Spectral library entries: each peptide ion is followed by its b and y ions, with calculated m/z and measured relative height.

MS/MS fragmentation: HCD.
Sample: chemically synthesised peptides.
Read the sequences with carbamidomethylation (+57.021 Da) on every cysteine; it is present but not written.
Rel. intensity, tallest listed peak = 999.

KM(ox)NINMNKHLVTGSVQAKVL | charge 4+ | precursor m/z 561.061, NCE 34
132.102 999 y1
231.170 446 y2
276.138 176 b2
279.684 117 y5 2+
309.157 135 b5 2+
329.218 121 y6 2+
359.265 546 y3
376.520 123 b9 3+
390.181 162 b3
414.214 104 b10 3+
430.302 827 y4
480.920 113 b12 3+
495.747 44 b8 2+
499.927 54 b13 3+
503.265 274 b4
528.938 170 b14 3+
558.361 844 y5
564.276 556 b9 2+
604.647 63 b16 3+
617.308 254 b5
620.818 742 b10 2+
657.429 105 y6
670.352 552 b11 2+
705.047 142 y19 3+
720.876 192 b12 2+
749.387 201 b13 2+
792.903 621 b14 2+
801.483 163 y8
842.437 196 b15 2+
862.391 64 b7
902.531 191 y9
906.466 67 b16 2+
990.486 115 b8

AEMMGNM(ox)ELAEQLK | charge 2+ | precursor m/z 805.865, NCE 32
147.113 132 y1
201.087 999 b2
260.197 170 y2
332.127 434 b3
388.255 158 y3
463.168 17 b4
489.252 35 y8 2+
517.298 249 y4
520.189 30 b5
574.784 16 y10 2+
588.335 454 y5
640.305 117 y11 2+
701.419 244 y6
705.825 48 y12 2+
781.268 18 b7
830.462 273 y7
977.497 145 y8
1023.394 23 b9
1091.540 117 y9
1148.562 570 y10
1279.602 172 y11
1410.643 58 y12

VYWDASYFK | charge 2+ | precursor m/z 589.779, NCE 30
147.113 42 y1
263.139 193 b2
294.181 106 y2
449.218 5 b3
457.245 76 y3
458.714 17 y7 2+
540.245 23 y8 2+
544.277 90 y4
564.245 4 b4
615.314 236 y5
635.282 2 b5
730.341 376 y6
916.420 999 y7
1079.483 184 y8

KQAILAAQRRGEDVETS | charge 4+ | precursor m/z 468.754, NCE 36
106.050 999 y1
207.098 319 y2
257.161 77 b2
328.198 35 b3
441.282 52 b4
441.593 13 b12 3+
479.936 680 b13 3+
512.958 173 b14 3+
554.366 11 b5
555.973 462 b15 3+
589.655 58 b16 3+
719.400 69 b13 2+
768.934 22 b14 2+
833.455 87 b15 2+

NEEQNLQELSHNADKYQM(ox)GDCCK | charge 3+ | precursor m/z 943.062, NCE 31
147.113 77 y1
244.093 999 b2
307.143 295 y2
373.135 565 b3
467.174 580 y3
501.194 135 b4
582.201 144 y4
603.241 105 y9 2+
615.237 112 b5
639.223 305 y5
728.321 172 b6
753.294 79 y12 2+
786.258 186 y6
821.824 187 y13 2+
865.340 306 y14 2+
921.882 266 y15 2+
986.403 321 y16 2+
1050.433 305 y17 2+
1077.380 230 y8
1106.975 263 y18 2+
1123.493 115 b19 2+
1163.996 434 y19 2+
1205.475 136 y9
1228.025 133 y20 2+
1261.021 239 b21 2+
1292.547 219 y21 2+
1391.539 71 y11
1505.582 96 y12

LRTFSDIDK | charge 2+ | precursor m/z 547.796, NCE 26
147.113 430 y1
262.140 468 y2
270.192 27 b2
360.687 19 b6 2+
375.224 507 y3
518.309 26 b4
605.341 23 b5
720.367 999 b6
825.399 85 y7
833.452 434 b7
948.479 729 b8

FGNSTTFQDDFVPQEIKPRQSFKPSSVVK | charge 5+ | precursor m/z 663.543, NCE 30
147.113 85 y1
173.128 13 y3 2+
205.097 31 b2
246.181 32 y2
308.687 13 y6 2+
319.140 38 b3
406.172 20 b4
489.785 92 y9 2+
507.220 20 b5
608.267 45 b6
616.366 39 y6
620.023 38 y16 3+
652.374 999 y17 3+
680.391 64 y12 2+
685.397 100 y18 3+
734.420 38 y19 3+
744.438 41 y13 2+
755.336 24 b7
772.762 33 y20 3+
800.980 36 y14 2+
811.104 114 y21 3+
853.790 21 y22 3+
865.502 76 y15 2+
929.531 33 y16 2+
978.057 356 y17 2+
978.562 405 y9
1027.591 20 y18 2+
1113.448 35 b10
1260.517 11 b11